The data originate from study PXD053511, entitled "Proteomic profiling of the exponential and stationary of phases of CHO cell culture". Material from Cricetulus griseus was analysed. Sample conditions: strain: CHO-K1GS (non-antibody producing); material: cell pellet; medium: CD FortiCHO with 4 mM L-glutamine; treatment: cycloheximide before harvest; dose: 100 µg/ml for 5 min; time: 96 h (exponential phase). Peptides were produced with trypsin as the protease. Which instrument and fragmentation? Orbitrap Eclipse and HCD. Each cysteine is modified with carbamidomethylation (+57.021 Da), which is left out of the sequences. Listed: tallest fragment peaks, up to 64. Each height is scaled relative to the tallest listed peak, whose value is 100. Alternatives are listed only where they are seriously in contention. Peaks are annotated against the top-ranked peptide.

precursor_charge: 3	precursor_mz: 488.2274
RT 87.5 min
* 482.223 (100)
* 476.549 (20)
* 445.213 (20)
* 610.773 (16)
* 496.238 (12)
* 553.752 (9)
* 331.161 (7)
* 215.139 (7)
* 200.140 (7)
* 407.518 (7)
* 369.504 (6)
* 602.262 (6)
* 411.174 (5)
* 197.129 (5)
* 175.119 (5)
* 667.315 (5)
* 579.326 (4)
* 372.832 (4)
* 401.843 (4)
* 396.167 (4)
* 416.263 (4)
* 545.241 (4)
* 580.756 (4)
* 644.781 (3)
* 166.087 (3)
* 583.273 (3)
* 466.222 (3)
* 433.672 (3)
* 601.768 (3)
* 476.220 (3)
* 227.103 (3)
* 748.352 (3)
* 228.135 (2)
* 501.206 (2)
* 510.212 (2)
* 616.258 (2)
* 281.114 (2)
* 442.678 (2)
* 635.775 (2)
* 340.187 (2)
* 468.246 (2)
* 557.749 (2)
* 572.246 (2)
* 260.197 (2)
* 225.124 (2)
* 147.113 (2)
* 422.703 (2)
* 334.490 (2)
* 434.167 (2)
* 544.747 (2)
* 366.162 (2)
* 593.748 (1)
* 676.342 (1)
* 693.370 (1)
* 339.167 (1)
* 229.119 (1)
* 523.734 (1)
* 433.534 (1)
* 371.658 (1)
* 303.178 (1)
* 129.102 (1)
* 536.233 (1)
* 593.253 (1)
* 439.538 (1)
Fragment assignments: none
What it could be: no peptide assigned
Precursor neutral mass: 1461.660 Da